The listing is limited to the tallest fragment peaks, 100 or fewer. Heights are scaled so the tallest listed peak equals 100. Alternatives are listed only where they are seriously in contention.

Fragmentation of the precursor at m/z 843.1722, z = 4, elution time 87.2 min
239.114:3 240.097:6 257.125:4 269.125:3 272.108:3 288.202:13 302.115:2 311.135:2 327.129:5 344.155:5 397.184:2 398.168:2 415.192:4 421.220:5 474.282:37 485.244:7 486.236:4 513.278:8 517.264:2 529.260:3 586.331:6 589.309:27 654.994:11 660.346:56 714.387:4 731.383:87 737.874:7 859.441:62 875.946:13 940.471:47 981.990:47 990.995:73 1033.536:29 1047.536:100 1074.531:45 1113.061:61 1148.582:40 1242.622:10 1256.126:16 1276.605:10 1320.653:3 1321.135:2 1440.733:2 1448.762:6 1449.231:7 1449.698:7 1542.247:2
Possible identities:
1. INERPPYYLGRDYLETLMASQQAADWIR | 0.99
Modifications: none; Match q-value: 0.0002; Protein match: tRNA-dihydrouridine(47) synthase [NAD(P)(+)]-like (Dus3l, Q91XI1); Position in protein: 585-612; Species: Mus musculus; Observed mass: 3368.660 Da
Matched peaks: 257.125 = int(QQ), 288.202 = y2, 302.115 = int(DW), 344.155 = int(SQQ), 415.192 = int(ASQQ), 421.220 = y7-H2O++, 474.282 = y3, 485.244 = y8-H2O++, 486.236 = int(ADWI), 513.278 = b4, 529.260 = y9-NH3++, 589.309 = y4, 660.346 = y5, 731.383 = y6, 737.874 = b12++, 859.441 = y7, 875.946 = b14++, 940.471 = b15++, 981.990 = b16-H2O++, 990.995 = b16++, 1047.536 = b17++, 1074.531 = y9, 1113.061 = b18++, 1148.582 = b19++, 1256.126 = b21++, 1276.605 = y11

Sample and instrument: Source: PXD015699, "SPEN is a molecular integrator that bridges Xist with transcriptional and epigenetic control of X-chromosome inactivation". The sample was prepared from Mus musculus. The sample: material: nuclear extract; extract: GFP-trap immunoprecipitate. Digestion was done with trypsin. Spectra from Q Exactive HF-X, fragmentation method HCD.